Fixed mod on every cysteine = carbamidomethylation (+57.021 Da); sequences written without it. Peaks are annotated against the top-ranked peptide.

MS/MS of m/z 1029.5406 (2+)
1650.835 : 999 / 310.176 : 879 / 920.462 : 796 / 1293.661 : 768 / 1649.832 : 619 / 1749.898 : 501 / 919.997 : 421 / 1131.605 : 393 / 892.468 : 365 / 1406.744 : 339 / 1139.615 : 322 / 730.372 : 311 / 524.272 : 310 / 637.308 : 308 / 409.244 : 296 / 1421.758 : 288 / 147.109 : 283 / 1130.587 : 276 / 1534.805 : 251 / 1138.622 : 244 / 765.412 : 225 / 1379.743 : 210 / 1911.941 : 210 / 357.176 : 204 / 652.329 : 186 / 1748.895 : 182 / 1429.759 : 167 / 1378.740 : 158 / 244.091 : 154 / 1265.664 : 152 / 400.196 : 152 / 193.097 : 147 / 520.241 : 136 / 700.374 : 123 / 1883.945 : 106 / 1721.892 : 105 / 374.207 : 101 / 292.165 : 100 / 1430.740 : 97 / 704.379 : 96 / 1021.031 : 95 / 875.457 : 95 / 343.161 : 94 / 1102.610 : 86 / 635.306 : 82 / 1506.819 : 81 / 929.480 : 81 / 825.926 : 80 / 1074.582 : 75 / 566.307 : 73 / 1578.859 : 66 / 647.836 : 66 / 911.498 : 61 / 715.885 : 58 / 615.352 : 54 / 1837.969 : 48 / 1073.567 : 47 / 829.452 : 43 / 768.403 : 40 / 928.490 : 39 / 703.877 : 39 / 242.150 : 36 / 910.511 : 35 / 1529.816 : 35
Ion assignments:
mz,ion
310.176,y2 +YK
409.244,y3 +V
524.272,y4 +D
652.329,y5 +Q
765.412,y6 +L
1138.622,y9 +PLY
1421.758,y12 +PSV
1837.969,y15 +PYR
637.308,b5
920.462,b8 +PSV
1130.587,b10 +PL
1293.661,b11 +Y
1406.744,b12 +L
703.877,b12++
1534.805,b13 +Q
1649.832,b14 +D
1748.895,b15 +V
292.165,y2-H2O
635.306,y5-NH3
193.097,a2
892.468,a8
1102.610,a10
1265.664,a11
1021.031,p-NH3++
242.150,LQ internal
244.091,QD internal
343.161,QDV internal
357.176,LQD internal
374.207,PLY internal
520.241,YLQD internal
615.352,PLYLQ internal
700.374,PYRPSV internal
730.372,PLYLQD internal
1139.615,y9 isotope
1650.835,b14 isotope
Proposed sequence: GYPYRPSVPLYLQDVYK, confident, 99%
Elemental formula: C99H144N22O26
Bonds covered: 9 of 16
Protein: TauD/TfdA-like domain-containing protein (SMACR_12729, A0A8S8ZL79)
Protein positions: 41-57
Protein's organism: Sordaria macrospora
Precursor neutral mass: 2057.067 Da
Stretches of unproven order: G1-Y2, P3-R5, P6-V8, P9-L10, Y16-K17

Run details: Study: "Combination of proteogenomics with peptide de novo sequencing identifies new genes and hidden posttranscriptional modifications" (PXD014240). Organism(s): Sordaria macrospora. Recorded for this sample: strain: R19027 (wild type); genotype: wild type; genome: PRJNA391581; material: mycelium; time: 7 days; medium: BMM liquid medium; method: trypsin digestion, pH 8. Digestion: trypsin.